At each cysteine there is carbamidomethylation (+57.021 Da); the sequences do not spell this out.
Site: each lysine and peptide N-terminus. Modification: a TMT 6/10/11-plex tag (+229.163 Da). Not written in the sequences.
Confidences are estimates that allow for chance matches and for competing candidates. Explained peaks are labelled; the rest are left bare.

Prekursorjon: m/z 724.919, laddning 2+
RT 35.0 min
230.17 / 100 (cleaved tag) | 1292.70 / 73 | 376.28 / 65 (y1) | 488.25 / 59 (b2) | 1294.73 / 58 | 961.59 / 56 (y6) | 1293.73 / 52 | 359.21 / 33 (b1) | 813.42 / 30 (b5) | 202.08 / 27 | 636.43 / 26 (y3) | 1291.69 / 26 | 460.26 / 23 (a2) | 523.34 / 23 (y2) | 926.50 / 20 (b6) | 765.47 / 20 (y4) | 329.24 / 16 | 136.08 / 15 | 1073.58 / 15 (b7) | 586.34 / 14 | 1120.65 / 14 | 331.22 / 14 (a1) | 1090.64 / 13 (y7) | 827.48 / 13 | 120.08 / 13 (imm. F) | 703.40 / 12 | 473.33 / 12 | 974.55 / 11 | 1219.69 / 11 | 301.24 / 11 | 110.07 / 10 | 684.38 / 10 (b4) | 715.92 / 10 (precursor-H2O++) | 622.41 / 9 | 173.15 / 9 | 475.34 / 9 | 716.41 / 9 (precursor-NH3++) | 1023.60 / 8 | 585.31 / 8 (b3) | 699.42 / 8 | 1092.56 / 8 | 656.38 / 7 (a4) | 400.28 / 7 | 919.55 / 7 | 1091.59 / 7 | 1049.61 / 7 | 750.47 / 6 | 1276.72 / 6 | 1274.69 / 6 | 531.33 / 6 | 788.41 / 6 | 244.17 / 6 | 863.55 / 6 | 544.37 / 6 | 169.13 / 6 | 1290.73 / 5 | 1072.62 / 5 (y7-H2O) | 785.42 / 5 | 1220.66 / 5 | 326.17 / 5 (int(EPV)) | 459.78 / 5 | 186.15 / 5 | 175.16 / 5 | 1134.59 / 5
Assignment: EEPVELFK
Est. probability: 90%
Close rivals: nothing close
Calculated mass: 1447.8328 Da; Bonds covered: 7 of 7; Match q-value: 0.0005
Probably co-isolated: VAGELQFVK, charge 2, m/z 724.95; its peaks: b2 400.28, y2 475.34, b4 586.34, y3 622.41, b5 699.42, y4 750.47, b6 827.48, y5 863.55, b7 974.55, y7 1049.61, y8 1120.65

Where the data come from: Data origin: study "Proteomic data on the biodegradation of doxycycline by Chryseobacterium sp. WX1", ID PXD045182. The biological material was derived from Chryseobacterium sp. P567. The digesting enzyme was trypsin. Which instrument and fragmentation? Orbitrap Exploris 480 and HCD.